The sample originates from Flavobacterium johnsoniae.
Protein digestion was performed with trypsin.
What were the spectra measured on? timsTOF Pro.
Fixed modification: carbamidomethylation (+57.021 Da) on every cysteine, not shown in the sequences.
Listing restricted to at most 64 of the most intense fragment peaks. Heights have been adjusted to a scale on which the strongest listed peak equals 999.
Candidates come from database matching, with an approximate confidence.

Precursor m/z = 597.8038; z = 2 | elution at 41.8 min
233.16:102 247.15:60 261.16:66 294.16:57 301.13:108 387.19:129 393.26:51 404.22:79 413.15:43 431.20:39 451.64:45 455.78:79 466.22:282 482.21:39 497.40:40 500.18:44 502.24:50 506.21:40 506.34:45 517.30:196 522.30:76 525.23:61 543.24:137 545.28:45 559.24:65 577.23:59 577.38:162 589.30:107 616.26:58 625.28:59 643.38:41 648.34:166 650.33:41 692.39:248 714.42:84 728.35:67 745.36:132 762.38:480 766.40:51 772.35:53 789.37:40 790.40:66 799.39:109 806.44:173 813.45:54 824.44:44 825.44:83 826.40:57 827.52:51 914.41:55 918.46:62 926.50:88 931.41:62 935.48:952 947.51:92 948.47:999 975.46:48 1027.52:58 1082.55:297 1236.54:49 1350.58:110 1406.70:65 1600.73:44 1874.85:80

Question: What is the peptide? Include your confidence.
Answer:
- FVWNMIQEK | near certain, 99%

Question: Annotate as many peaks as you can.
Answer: y7 at 948.47; y6 at 762.38; y7-NH3++ at 466.22; y4 at 517.30; y5 at 648.34; y6-NH3 at 745.36; y3-NH3 at 387.19; precursor-NH3++ at 589.30; y3 at 404.22; b2 at 247.15; internal MIQE at 502.24
Probably mixed in: LFENDALVFK, 2+, precursor 598.32. Ions: b2 at 261.16; y3 at 393.26; y4 at 506.34; y5 at 577.38; y8 at 935.48